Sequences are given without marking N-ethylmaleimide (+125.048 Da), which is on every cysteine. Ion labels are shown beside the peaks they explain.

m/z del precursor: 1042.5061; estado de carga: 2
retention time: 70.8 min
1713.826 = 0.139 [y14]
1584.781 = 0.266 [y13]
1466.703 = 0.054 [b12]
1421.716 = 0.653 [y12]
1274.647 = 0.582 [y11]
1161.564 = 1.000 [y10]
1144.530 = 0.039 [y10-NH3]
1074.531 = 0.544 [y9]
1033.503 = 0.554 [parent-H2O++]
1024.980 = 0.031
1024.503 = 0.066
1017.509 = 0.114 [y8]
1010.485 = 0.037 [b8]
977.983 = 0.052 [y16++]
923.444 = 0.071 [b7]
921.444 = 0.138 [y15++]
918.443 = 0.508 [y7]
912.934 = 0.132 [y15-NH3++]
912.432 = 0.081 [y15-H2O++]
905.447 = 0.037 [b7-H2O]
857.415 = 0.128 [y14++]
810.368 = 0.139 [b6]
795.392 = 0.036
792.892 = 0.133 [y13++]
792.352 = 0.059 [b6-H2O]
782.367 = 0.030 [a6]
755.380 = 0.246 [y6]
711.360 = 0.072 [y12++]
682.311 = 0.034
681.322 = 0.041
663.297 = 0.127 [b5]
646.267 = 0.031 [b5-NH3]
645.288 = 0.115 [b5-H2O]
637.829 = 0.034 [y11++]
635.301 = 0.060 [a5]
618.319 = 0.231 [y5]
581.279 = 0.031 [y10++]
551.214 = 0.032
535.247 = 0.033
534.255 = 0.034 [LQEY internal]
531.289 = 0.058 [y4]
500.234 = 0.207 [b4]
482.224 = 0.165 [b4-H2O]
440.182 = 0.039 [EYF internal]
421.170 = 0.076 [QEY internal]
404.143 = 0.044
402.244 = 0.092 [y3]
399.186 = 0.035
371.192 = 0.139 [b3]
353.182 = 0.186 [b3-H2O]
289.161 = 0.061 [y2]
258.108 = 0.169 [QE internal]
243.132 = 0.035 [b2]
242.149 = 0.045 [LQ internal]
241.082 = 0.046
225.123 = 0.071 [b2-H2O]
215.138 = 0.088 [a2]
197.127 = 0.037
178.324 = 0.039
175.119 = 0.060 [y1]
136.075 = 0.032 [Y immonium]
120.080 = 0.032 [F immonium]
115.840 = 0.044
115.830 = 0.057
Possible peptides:
* ELQEYFLSGVYHSELNR [99%]
Elemental formula: C94H138N24O30
Calculated monoisotopic mass: 2083.0011 Da
Observed mass: 2082.998 Da
Stretches of unproven order: none

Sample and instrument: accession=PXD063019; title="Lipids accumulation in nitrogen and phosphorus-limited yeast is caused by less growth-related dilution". The study's record names Yarrowia lipolytica and Rhodotorula toruloides. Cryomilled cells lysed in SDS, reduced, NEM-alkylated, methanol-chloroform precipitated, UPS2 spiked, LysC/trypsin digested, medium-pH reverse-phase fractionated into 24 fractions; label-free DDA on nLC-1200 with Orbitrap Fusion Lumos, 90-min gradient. Sample conditions: strain: IFO0880; material: cells; method: label-free data-dependent acquisition, Orbitrap Fusion Lumos. Protein cleavage by trypsin. Ion dissociation was performed by HCD.